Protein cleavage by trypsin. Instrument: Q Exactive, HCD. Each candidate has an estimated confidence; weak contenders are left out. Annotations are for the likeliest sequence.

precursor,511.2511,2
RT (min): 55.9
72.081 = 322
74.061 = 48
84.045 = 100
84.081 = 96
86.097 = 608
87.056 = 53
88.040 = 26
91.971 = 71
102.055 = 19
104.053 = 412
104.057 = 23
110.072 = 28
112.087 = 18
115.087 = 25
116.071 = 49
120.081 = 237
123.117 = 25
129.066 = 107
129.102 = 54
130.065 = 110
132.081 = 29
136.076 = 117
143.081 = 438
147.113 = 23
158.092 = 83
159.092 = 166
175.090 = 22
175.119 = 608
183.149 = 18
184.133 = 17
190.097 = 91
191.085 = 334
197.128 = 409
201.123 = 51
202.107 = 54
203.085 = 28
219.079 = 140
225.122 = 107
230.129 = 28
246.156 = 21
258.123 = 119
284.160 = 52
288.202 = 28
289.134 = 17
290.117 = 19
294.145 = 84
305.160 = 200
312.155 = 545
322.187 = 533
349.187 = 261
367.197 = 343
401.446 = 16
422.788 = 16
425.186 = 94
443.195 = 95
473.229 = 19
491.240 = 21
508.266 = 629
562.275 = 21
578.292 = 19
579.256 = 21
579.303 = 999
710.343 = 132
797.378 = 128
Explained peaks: 175.12 = y1+ +R; 322.19 = y2+ +F; 508.27 = y3+ +W; 579.30 = y4+ +A; 710.34 = y5+ +M; 797.38 = y6+ +S; 225.12 = b2+ +(pyro)-QI; 312.16 = b3+ +S; 443.20 = b4+ +M; 158.09 = y1-NH3+; 305.16 = y2-NH3+; 491.24 = y3-NH3+; 562.28 = y4-NH3+; 294.15 = b3-H2O+; 425.19 = b4-H2O+; 84.05 = a1+; 197.13 = a2+; 284.16 = a3+; 175.09 = internal MA-CO; 191.09 = internal SM-CO; 201.12 = internal IS; 203.09 = internal MA; 219.08 = internal SM; 230.13 = internal AW-CO; 258.12 = internal AW; 290.12 = internal SMA; 86.10 = imm L/I; 104.05 = imm M; 112.09 = imm R-NH3; 120.08 = imm F; 159.09 = imm W
Candidate: (pyro)-QISMAWFR (high, 99%)
Chemical formula: C48H68N12O11S; Theoretical neutral mass: 1020.4851 Da; Precursor error: +2.5 ppm; Bond coverage: 6 of 7; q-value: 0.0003; Order taken from the database: Q1-I2